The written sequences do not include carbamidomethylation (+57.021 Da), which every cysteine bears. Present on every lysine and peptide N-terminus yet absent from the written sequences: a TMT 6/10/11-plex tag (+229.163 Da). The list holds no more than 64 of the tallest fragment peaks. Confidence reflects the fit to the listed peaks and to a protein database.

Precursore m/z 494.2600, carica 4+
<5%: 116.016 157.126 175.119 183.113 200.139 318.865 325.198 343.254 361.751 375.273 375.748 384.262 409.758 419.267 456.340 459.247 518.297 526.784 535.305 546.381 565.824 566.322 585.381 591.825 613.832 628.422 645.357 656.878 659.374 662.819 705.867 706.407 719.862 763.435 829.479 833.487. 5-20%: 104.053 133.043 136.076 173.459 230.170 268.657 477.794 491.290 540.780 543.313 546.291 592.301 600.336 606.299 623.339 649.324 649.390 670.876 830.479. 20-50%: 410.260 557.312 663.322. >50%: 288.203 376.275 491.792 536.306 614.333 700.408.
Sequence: KYS[Phospho]YMNICK [99%]
Precursor error: -0.8 ppm
Intensity explained: 59%
Cleavages seen: 7 of 8
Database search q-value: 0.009
Protein match: Outer dense fiber protein 1 (ODF1, Q14990)
Position in protein: 165-173
Species: Homo sapiens
Observed mass: 1973.011 Da
Order not fixed by the main ion series: K1-Y2
Ions assigned:
- 104.053: imm(M)
- 133.043: imm(C(cam))
- 136.076: imm(Y)
- 230.170: whole tag
- 268.657: y2^2+
- 325.198: y3^2+
- 375.748: b2^2+
- 376.275: y1
- 410.260: b3-H3PO4^2+
- 459.247: b3^2+
- 491.792: b4-H3PO4^2+
- 518.297: y2-H2O
- 536.306: y2
- 540.780: b4^2+
- 557.312: b5-H3PO4^2+
- 606.299: b5^2+
- 614.333: b6-H3PO4^2+
- 649.390: y3
- 663.322: b6^2+
- 670.876: b7-H3PO4^2+
- 719.862: b7^2+
- 763.435: y4

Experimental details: This one is from Homo sapiens. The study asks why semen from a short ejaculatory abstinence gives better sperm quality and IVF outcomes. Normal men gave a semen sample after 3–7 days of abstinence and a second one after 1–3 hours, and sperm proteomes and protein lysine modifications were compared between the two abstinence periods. Recorded for this sample: material: sperm from semen; clinical group: normal. Digestion protease: trypsin. Fragmentation: HCD; instrument: Orbitrap Fusion.